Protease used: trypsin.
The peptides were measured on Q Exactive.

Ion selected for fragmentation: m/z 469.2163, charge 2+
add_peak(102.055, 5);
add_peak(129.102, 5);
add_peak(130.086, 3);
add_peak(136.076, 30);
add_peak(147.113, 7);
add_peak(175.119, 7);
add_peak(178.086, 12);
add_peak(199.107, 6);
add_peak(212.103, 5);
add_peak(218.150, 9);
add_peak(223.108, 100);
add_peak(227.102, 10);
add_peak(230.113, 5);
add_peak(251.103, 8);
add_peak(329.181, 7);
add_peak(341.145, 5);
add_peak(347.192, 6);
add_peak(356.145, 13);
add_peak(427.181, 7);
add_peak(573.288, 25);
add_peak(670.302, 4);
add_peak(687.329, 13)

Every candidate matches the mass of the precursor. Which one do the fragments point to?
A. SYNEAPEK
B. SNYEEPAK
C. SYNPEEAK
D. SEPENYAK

C fits best.

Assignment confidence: secure
Peak labels: a2 = 223.11 | imm Y = 136.08 | y5 = 573.29 | y6 = 687.33 | int. PEE = 356.15 | int. PE = 227.10 | y2 = 218.15 | b2 = 251.10 | y3-H2O = 329.18 | y1 = 147.11 | int. PEEA = 427.18 | y3 = 347.19 | int. PE-CO = 199.11 | y1-H2O = 129.10 | int. NP = 212.10 | int. NPE = 341.15 | imm E = 102.06 | y6-NH3 = 670.30 | y1-NH3 = 130.09